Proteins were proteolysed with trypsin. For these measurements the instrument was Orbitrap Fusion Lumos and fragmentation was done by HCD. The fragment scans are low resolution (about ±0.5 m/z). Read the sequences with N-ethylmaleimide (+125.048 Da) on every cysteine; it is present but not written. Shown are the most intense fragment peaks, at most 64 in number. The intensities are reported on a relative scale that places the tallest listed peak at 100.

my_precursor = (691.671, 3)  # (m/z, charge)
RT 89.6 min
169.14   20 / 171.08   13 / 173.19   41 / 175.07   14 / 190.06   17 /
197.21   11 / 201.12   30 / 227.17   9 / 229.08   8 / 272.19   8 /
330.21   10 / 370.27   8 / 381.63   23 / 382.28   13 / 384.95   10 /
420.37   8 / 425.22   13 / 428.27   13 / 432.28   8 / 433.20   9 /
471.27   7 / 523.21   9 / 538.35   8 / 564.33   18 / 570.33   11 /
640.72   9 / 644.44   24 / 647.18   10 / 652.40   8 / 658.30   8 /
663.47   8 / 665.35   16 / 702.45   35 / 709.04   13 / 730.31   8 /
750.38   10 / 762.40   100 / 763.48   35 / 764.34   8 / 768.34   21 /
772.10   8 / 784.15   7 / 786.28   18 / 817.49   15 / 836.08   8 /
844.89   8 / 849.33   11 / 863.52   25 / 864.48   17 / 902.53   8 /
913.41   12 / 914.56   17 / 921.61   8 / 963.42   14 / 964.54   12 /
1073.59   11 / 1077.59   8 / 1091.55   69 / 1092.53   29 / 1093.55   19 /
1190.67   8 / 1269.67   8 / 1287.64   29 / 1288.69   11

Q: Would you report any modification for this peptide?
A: No, none to report.

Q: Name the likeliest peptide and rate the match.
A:
- TVDSQGPTPVCTPTFLER, 99%

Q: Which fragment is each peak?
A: 175.07 (y1+); 564.33 (y4+); 665.35 (y5+); 762.40 (y6+); 863.52 (y7+); 432.28 (y7++); 1091.55 (y8+); 1190.67 (y9+); 1287.64 (y10+); 644.44 (y10++); 772.10 (y13++); 836.08 (y14++); 201.12 (b2+); 786.28 (b8+); 1073.59 (y8-H2O+); 1269.67 (y10-H2O+); 570.33 (b6-H2O+); 768.34 (b8-H2O+); 433.20 (b9-H2O++); 173.19 (a2+); 763.48 (y6+ M+1); 864.48 (y7+ M+1); 1092.53 (y8+ M+1); 1288.69 (y10+ M+1)

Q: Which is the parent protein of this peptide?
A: MKI67 FHA domain-interacting nucleolar phosphoprotein (NIFK, Q9BYG3, Homo sapiens), residues 227 to 244.